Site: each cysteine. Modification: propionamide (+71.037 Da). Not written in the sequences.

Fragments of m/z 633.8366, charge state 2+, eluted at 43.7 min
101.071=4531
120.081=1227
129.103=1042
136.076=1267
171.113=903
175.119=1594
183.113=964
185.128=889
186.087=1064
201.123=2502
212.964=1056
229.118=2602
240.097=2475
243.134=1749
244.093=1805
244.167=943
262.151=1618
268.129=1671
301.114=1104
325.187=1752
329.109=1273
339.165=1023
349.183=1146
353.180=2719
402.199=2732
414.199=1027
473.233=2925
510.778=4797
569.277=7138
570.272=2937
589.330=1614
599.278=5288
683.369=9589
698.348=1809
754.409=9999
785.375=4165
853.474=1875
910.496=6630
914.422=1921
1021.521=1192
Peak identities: {"Imm-Q": 101.071, "y1-H2O+": 129.103, "internal VA": 171.113, "internal LA": 185.128, "internal QG": 186.087, "a2+": 201.123, "b2+": 229.118, "internal DQ": 244.093, "internal DQG": 301.114, "internal GVAP": 325.187, "b3-H2O+": 339.165, "y4+": 402.199, "b4+": 414.199, "y5+": 473.233, "y11-H2O++": 510.778, "y7+": 683.369, "y8+": 754.409, "y9+": 853.474, "y10+": 910.496, "y11-NH3+": 1021.521}
Peptide call: LDQGVAPLAGTN(-17.03)K (confidence 70%)

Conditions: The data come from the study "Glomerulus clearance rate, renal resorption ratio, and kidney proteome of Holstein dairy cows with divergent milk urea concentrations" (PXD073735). Derived from Bos taurus. Conditions of this sample: strain: German Holstein; material: kidney cortex and medulla; medium: total mixed ration, 15% crude protein. Proteins were digested with trypsin. Data were collected on Q Exactive HF.